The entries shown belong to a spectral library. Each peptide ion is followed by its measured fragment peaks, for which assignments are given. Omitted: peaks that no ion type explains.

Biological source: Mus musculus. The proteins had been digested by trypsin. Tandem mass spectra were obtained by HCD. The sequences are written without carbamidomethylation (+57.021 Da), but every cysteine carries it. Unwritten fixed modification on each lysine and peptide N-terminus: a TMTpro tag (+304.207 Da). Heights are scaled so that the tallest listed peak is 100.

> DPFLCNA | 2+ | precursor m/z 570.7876
120.081 24 Imm-F
186.087 2 y2-H2O
187.071 9 y2-NH3
204.098 11 y2
217.133 1 internal PF-CO
245.129 2 internal PF
274.122 5 internal LC
275.081 10 internal CN
305.214 2 tag ion
346.118 3 y3-H2O
347.102 16 y3-NH3
364.128 9 y3
388.165 1 internal LCN
420.241 50 b1
517.294 22 b2
636.368 16 a3
646.352 1 b3-H2O
664.362 100 b3
749.452 16 a4
777.446 59 b4
909.482 5 a5
937.477 9 b5
Estimated confidence: near certain